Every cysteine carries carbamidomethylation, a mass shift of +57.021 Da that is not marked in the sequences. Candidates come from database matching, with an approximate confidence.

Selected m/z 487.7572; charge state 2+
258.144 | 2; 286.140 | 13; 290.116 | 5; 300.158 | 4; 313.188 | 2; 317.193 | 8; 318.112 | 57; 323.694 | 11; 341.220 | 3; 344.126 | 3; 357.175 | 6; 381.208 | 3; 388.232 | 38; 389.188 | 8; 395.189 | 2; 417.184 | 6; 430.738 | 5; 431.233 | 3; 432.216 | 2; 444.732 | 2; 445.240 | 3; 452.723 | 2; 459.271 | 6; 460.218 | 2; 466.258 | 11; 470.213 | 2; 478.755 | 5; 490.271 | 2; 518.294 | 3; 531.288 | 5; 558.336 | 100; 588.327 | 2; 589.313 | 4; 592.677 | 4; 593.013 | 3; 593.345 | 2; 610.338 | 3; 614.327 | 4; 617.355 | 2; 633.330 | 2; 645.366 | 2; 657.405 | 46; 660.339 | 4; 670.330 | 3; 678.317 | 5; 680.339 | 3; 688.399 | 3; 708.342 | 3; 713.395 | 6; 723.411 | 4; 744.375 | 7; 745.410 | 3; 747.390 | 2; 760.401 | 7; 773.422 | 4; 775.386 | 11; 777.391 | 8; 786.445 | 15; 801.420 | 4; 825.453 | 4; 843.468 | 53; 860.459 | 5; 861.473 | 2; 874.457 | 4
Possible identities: {"MGEVAVAAAR": 0.99}
Modified residues: none
Molecular formula: C40H71N13O13S
Calculated mass: 973.5015 Da
Error: -1.7 ppm
Matched intensity: 64%
Bond coverage: 6 of 9
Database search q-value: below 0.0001
Protein match: Acetyl-CoA carboxylase, biotin carboxylase (accC, Q1DG58)
Position in protein: 257-266
Species: Myxococcus xanthus
Measured neutral mass: 973.500 Da
Identified fragments: a3+ (290.116), internal EVA (300.158), internal AVAA (313.188), y3+ (317.193), b3+ (318.112), internal VAVA (341.220), y4+ (388.232), a4+ (389.188), b4+ (417.184), b5-H2O+ (470.213), prec-H2O++ (478.755), y6+ (558.336), y7+ (657.405), y8+ (786.445), y9-H2O+ (825.453), y9+ (843.468)
Likely interfering peptide: VGEAVITER [z=2] - b3+ (286.140), b4+ (357.175), y4+ (518.294), y6+ (688.399)

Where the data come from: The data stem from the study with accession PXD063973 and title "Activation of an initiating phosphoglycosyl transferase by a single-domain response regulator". Organism: Myxococcus xanthus DK 1622. Sample details: strain: DK1622 background; material: cells. Cleaved with trypsin. Spectra from Orbitrap Exploris 480, fragmentation method HCD.